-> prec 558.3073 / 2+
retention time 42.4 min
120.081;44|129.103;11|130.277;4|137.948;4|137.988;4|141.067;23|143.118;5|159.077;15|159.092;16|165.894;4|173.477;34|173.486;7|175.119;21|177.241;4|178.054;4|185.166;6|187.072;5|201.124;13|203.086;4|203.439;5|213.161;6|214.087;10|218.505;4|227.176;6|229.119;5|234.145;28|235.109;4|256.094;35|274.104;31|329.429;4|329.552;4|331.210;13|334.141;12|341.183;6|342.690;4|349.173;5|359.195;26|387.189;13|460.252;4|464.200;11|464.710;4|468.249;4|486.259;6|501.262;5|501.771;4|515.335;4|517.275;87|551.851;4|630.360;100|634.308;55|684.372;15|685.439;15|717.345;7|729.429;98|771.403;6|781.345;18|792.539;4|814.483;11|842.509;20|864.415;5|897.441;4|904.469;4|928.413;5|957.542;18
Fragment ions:
- y1 +R, 175.119
- y3 +GV, 331.210
- y4 +E, 460.252
- y5 +G, 517.275
- y6 +L, 630.360
- y7 +V, 729.429
- y8 +I, 842.509
- y9 +D, 957.542
- b2 +GT, 159.077
- b3 +D, 274.104
- b4 +I, 387.189
- b5 +V, 486.259
- b2-H2O, 141.067
- b3-H2O, 256.094
- b5-H2O, 468.249
- a4, 359.195
- int(IV-CO), 185.166
- int(GE), 187.072
- int(DI-CO), 201.124
- int(IV), 213.161
- int(DI), 229.119
Rank 1: GTDIVLGEGVR
Reliability: 0.99
Molecular formula: C47H82N14O17 | Precursor error: +1.6 ppm

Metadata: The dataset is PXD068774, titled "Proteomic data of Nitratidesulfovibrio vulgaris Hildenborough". Source species: Nitratidesulfovibrio vulgaris str. Hildenborough. Conditions of this sample: strain: Hildenborough DSM 644; material: whole cell pellet; treatment: no sulfamethoxazole; dose: 0 µM; medium: hydrogen, acetate, sulfate; time: day 31, late stationary phase; extract: tryptic digest of crude extract. The sample was digested using trypsin. Data were collected with HCD fragmentation on Orbitrap Fusion.